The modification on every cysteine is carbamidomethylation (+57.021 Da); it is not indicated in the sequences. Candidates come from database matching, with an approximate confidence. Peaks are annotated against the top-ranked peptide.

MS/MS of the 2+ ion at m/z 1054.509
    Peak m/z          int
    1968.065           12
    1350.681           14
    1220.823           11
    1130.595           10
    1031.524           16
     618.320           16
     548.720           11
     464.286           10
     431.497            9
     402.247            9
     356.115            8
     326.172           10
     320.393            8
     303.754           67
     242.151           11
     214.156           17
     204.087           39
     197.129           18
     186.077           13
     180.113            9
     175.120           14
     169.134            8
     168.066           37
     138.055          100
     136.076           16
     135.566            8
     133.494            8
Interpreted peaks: y1 +R (175.120), y3 +LN (402.247), y5 +TD (618.320), y8 +WQV (1031.524), y9 +V (1130.595), y11 +GY (1350.681), b2 +QI (242.151), a2 (214.156), Y immonium (136.076)
Peptide call: QIANSEDGYVWQVTDLNR, strong
Mods: none
Molecular formula: C91H138N26O32
Monoisotopic mass: 2106.9970 Da
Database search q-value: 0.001
Protein match: RNA-binding protein RO60 (RO60, A0A9L0RQ58)
Protein positions: 35-52
Protein's organism: Equus caballus
Residues the ladder does not order: Q1-I2, A3-D7, G8-Y9, W11-V13, T14-D15, L16-N17

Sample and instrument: The material is from Equus caballus. The sample: material: dental pulp of cheek tooth; extract: guanidine hydrochloride extract. Proteins were cut into peptides with trypsin. Tandem mass spectra were obtained on Q Exactive HF.